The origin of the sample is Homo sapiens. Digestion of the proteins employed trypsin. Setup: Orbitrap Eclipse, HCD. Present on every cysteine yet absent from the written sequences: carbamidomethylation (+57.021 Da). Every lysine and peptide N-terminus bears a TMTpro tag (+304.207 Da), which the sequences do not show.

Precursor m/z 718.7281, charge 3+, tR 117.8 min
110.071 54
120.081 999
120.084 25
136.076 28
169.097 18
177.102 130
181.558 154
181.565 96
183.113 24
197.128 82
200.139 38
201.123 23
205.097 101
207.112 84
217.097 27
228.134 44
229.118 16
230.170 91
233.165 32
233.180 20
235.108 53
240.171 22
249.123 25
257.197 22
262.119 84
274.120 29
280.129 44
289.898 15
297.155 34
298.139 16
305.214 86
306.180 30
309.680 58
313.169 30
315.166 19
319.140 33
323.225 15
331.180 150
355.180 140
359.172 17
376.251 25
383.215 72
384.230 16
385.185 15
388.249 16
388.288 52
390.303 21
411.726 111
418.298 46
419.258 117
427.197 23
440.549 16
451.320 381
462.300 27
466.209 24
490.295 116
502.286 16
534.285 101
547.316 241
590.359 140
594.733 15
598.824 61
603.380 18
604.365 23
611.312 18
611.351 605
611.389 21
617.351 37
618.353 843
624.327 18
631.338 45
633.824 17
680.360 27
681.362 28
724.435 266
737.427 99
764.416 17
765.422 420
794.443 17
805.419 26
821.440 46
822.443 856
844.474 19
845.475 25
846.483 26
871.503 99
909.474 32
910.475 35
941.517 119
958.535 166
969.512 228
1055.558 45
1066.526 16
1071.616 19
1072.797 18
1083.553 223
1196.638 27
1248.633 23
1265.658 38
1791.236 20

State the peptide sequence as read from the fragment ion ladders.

Precursor m/z 718.7281, charge 3+, neutral mass 2153.162 Da.

y fragments, read from the C-terminus, starting with one water and one proton (19.018):
y1 451.320: +432.302 = K(+304.21)
y2 611.351: +160.031 = C(+57.02)
y3 724.435: +113.084 = L/I
y4 871.503: +147.068 = F
y5 958.535: +87.032 = S
y6 1071.616: +113.081 = L/I
The last y ion falls 1082.55 short of MH+, which corresponds to a stretch of undetermined residues

b series, read from the N-terminus, beginning at a proton (1.007):
b1 419.258: +418.251 = N with the terminal +304.21
b2 490.295: +71.037 = A
b3 547.316: +57.021 = G
b4 618.353: +71.037 = A
b5 765.422: +147.069 = F
b6 822.443: +57.021 = G
b7 969.512: +147.069 = F
b8 1083.553: +114.041 = N
b9 1196.638: +113.085 = L/I

The spectrum matches NAGAFGFNISFLCK, whose calculated mass is 2153.159 Da. Caveat: nothing in these steps tells L from I.

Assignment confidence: near certain
Annotation: y1 +K 451.320, y2 +C 611.351, y2^2 306.180, y3 +L 724.435, y4 +F 871.503, y5 +S 958.535, y6 +I 1071.616, b1 +N 419.258, b2 +A 490.295, b3 +G 547.316, b4 +A 618.353, b5 +F 765.422, b6 +G 822.443, b7 +F 969.512, b8 +N 1083.553, b9 +I 1196.638, y5-17 941.517, b6-17 805.419, b8-17 1066.526, b10-18 1265.658, a2 462.300, a4 590.359, a5 737.427, a6 794.443, a8 1055.558, internal FG-28 177.102, internal IS-18 183.113, internal NI-28 200.139, internal IS 201.123, internal FG 205.097, internal SF-28 207.112, internal SF-18 217.097, internal NI 228.134, internal SF 235.108, internal FN 262.119, internal LC 274.120, internal NIS-18 297.155, internal NIS 315.166, internal GFN 319.140, internal FGFN 466.209, Imm-F 120.081, cleaved tag 305.214